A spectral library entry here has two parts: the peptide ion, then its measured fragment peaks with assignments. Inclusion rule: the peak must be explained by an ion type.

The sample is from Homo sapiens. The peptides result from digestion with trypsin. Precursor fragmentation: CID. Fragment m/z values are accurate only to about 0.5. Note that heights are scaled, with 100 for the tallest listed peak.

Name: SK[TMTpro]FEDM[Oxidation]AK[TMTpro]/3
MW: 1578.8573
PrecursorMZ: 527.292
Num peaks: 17
335.22 16 y3 2+
392.71 21 y4 2+
433.35 11 y1-H2O
451.35 100 y1
452.29 15 y1 M+1
456.20 10 b5 2+
520.37 27 b2
520.80 13 b6-H2O 2+
522.33 49 y2
556.25 18 b7-H2O 2+
565.25 43 b7 2+
667.47 23 b3
669.41 13 y3
796.43 20 b4
893.50 14 b5-H2O
894.46 9 b5-H2O M+1
911.41 11 b5
Confidence: high

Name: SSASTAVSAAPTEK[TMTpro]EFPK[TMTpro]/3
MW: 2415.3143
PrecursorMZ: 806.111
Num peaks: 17
451.34 17 y1
548.43 40 y2
586.31 7 b7-H2O
604.37 6 b7
695.48 9 y3
762.44 11 b9
792.48 100 y8 2+
797.41 10 b14 2+
815.39 12 b10-H2O
827.99 65 y9 2+
833.40 10 b10
863.46 31 y10 2+
907.00 66 y11 2+
925.94 9 b16-H2O 2+
934.96 11 b16 2+
956.51 26 y12 2+
992.04 11 y13 2+
Confidence: high

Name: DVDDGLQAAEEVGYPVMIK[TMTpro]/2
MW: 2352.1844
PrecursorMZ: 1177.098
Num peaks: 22
451.35 12 y1
564.42 7 y2
695.49 12 y3
696.50 6 y3 M+1
885.40 4 b9
891.63 100 y5
892.60 71 y5 M+1
1014.43 4 b10
1054.67 17 y6
1111.73 55 y7
1143.54 8 b11
1210.76 11 y8
1224.58 6 b12-H2O
1225.55 7 b12-NH3
1242.55 15 b12
1299.61 7 b13
1339.81 7 y9
1444.66 8 b14-H2O
1445.62 13 b14-NH3
1462.66 25 b14
1468.79 5 y10
1539.81 6 y11
Confidence: high